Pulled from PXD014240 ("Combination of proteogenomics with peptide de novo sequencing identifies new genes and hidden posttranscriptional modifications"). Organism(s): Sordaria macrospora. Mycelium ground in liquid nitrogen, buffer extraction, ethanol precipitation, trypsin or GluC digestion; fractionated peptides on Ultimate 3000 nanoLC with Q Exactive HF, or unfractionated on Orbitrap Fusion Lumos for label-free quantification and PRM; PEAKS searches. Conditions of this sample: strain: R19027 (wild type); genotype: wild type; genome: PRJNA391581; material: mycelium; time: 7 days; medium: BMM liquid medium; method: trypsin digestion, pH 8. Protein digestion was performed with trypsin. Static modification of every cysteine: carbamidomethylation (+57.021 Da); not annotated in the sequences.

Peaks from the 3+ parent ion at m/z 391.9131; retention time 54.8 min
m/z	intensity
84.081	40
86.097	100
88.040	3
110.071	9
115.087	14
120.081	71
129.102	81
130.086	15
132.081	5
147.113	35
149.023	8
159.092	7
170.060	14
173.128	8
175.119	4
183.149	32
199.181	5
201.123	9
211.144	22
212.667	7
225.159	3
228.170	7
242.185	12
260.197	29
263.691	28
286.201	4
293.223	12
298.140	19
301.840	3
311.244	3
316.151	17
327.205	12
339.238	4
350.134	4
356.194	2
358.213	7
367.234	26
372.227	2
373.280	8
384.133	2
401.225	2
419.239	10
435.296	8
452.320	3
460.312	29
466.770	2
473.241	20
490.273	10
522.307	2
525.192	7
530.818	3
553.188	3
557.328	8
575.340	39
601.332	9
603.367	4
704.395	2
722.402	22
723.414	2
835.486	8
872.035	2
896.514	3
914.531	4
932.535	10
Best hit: LKPLFDSLIK (0.99)
Chemical formula: C57H96N12O14 | Theoretical neutral mass: 1172.7169 Da | Mass error: +0.5 ppm | Backbone bonds with an ion: 9 of 9 | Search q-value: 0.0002 | Protein: beta-glucosidase (SMACR_02293, A0A8S8ZHS7) | Residues: 465-474 | Observed mass: 1172.717 Da | Peptide ends: one end was not made by the enzyme
Peak annotations: {"imm K-NH3": 84.08, "imm L/I": 86.10, "imm D": 88.04, "imm F": 120.08, "y1-H2O": 129.10, "y1-NH3": 130.09, "y1": 147.11, "internal-SL-CO": 173.13, "internal-PL-CO": 183.15, "internal-SL": 201.12, "internal-PL": 211.14, "b2-NH3": 225.16, "b2": 242.19, "y2": 260.20, "internal-DSL-H2O": 298.14, "a3": 311.24, "internal-DSL": 316.15, "b3": 339.24, "internal-FDS": 350.13, "internal-PLF": 358.21, "y3": 373.28, "b7++": 401.23, "b4-NH3": 435.30, "b4": 452.32, "y4": 460.31, "y8++": 466.77, "internal-PLFD": 473.24, "y9-NH3++": 522.31, "y9++": 530.82, "y5-H2O": 557.33, "y5": 575.34, "y6-H2O": 704.40, "y6": 722.40, "y7": 835.49, "b8-H2O": 896.51, "b8": 914.53, "y8": 932.54}